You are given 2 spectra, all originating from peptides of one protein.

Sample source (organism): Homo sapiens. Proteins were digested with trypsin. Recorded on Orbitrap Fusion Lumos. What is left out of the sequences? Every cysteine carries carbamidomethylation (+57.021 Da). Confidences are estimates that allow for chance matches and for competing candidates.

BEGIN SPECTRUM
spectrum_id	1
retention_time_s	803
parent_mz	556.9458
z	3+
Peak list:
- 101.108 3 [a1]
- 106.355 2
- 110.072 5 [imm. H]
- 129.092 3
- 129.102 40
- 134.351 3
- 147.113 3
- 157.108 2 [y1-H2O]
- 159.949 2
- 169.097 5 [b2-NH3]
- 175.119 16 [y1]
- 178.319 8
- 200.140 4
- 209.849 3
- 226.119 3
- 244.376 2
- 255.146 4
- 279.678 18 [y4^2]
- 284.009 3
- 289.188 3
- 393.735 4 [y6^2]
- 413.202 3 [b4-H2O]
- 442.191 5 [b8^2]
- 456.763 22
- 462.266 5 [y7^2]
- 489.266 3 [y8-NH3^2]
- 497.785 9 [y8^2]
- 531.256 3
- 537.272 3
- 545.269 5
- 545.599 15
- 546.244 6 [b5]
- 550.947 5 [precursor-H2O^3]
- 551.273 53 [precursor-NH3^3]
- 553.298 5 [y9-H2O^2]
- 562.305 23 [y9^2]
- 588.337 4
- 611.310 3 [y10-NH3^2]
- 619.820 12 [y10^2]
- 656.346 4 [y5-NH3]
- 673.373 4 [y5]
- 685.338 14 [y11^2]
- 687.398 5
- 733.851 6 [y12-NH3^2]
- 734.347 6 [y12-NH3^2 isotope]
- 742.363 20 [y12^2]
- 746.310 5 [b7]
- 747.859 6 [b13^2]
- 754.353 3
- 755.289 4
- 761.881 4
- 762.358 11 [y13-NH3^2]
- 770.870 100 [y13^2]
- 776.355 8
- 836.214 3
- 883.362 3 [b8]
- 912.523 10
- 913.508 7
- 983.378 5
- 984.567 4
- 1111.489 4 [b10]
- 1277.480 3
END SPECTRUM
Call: KGNMDEAHIDQVRR
Match confidence: high

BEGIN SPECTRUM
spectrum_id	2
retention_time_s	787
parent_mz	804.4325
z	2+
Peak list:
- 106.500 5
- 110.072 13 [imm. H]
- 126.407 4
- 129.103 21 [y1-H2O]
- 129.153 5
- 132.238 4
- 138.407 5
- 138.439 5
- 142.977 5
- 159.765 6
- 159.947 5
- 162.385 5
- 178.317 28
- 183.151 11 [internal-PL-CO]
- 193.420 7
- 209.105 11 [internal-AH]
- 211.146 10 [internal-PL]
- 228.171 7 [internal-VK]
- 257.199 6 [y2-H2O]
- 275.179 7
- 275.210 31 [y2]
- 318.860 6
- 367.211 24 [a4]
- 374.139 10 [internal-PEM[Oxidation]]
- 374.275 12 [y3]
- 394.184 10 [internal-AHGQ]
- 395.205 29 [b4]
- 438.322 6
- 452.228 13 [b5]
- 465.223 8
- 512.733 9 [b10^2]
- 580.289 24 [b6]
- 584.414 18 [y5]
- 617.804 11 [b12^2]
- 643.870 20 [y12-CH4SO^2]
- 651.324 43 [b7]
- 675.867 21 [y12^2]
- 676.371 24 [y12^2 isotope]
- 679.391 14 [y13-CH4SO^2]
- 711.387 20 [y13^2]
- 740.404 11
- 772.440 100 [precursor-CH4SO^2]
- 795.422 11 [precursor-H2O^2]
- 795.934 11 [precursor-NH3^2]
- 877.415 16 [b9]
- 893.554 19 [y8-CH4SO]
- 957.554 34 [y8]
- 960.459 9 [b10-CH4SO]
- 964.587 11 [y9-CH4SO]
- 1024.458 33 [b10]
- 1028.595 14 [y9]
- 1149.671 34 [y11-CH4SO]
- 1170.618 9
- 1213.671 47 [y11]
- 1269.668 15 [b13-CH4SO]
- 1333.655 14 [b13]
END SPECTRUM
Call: SVAHGQAPEM[Oxidation]PLVKK
Match confidence: high

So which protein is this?
Lysine-rich nucleolar protein 1 (KNOP1, Q1ED39).

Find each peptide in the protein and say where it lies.
SVAHGQAPEMPLVKK (52-66), KGNMDEAHIDQVRR (319-332).

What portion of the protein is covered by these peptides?
6% of the sequence (29 out of 458 residues).